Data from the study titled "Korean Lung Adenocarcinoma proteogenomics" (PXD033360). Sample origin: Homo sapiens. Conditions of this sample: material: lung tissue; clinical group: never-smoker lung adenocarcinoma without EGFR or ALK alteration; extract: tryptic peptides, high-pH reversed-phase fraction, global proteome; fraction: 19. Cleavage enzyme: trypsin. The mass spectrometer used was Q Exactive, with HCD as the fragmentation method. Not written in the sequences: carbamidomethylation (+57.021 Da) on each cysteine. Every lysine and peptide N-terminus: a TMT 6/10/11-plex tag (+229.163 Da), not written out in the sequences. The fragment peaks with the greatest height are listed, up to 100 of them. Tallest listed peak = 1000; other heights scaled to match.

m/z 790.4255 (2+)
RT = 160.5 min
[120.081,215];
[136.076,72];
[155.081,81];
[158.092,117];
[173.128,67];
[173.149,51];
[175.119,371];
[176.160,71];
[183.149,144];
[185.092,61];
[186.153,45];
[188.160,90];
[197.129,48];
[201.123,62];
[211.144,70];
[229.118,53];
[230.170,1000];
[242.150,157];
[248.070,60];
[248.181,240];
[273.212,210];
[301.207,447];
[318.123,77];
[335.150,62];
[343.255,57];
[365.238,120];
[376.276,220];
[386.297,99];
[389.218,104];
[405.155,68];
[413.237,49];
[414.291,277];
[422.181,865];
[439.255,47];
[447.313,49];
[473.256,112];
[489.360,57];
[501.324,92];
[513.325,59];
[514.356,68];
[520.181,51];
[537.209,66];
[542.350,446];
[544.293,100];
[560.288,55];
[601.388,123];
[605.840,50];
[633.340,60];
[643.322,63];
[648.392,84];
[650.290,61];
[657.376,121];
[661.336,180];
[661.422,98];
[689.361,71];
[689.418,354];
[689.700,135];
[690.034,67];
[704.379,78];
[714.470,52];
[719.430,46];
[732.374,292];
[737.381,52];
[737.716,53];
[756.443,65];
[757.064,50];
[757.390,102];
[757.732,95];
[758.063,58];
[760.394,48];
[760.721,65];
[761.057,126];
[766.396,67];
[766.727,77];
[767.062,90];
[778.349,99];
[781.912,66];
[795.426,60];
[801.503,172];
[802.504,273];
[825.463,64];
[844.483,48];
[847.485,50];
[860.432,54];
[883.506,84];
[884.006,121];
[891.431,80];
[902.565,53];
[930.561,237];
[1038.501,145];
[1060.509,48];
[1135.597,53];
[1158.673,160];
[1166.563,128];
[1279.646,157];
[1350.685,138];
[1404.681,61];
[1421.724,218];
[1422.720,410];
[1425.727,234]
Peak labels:
  175.119 y(1) +R
  335.150 y(2) +C
  422.181 y(3) +S
  537.209 y(4) +D
  650.290 y(5) +I
  778.349 y(6) +Q
  891.431 y(7) +L
  1038.501 y(8) +F
  1166.563 y(9) +Q
  1279.646 y(10) +L
  301.207 b(1) +A
  414.291 b(2) +L
  542.350 b(3) +Q
  689.418 b(4) +F
  802.504 b(5) +L
  930.561 b(6) +Q
  1158.673 b(8) +ID
  158.092 y(1)-NH3
  318.123 y(2)-NH3
  405.155 y(3)-NH3
  520.181 y(4)-NH3
  273.212 a(1)
  386.297 a(2)
  514.356 a(3)
  661.422 a(4)
  902.565 a(6)
  781.912 precursor-NH3++
  389.218 LQF internal
  120.081 imm F
  230.170 cleaved tag
Assignment: ALQFLQIDSCR - 0.99
Monoisotopic mass: 1578.8391 Da
Precursor error: -1.7 ppm
Matched intensity: 50%
Protein: Mitochondrial enolase superfamily member 1 (ENOSF1, Q7L5Y1)
Residues: 321-331
Protein's organism: Homo sapiens
Neutral mass: 1578.836 Da
Order taken from the database: none